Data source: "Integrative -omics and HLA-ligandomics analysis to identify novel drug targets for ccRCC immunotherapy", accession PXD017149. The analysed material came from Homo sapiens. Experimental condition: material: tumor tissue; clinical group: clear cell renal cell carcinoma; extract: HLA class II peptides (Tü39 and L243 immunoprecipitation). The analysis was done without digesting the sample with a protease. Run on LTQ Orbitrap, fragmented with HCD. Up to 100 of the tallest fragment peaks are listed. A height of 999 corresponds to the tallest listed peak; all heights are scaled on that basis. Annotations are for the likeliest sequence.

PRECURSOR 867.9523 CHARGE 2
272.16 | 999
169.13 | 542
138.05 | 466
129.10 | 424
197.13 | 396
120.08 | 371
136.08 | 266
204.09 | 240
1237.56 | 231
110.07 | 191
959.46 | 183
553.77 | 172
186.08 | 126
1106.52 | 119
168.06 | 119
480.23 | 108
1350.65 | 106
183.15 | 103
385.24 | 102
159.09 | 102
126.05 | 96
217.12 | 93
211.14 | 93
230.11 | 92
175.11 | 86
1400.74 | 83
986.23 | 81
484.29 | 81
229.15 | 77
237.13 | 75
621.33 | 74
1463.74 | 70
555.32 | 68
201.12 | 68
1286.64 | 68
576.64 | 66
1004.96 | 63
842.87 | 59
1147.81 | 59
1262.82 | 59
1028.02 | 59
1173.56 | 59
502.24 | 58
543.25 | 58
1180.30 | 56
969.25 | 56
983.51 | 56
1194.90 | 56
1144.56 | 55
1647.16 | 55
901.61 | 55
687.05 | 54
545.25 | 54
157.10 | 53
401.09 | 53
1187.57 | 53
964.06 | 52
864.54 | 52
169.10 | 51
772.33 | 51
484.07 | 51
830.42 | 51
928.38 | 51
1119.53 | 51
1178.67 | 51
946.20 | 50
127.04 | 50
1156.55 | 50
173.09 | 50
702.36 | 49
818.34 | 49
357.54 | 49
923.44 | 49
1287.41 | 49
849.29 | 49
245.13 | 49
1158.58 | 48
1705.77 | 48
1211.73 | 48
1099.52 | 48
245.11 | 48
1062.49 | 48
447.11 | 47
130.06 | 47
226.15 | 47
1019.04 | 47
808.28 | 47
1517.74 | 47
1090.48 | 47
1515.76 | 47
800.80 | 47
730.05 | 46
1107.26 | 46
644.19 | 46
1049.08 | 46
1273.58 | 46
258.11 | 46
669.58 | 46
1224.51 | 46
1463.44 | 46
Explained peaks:
- 175.11: y2
- 272.16: y3
- 385.24: y4
- 484.29: b5
- 555.32: b6
- 702.36: b7
- 830.42: b8
- 959.46: b9
- 480.23: b9²⁺
- 1106.52: b10
- 553.77: b10²⁺
- 1237.56: b11
- 1350.65: b12
- 1463.74: b13
- 157.10: y2-H2O
- 545.25: b10-NH3²⁺
- 1286.64: b12-CH4SO
- 120.08: imm F
Sequences that fit:
  AGNKLAM[Oxidation]QEFMILPVG (99%)
Modifications: oxidation on M7
Chemical formula: C77H127N19O22S2
Calculated mass: 1733.8844 Da
Precursor mass error: +3.2 ppm
Matched intensity: 30%
Bonds covered: 10 of 15
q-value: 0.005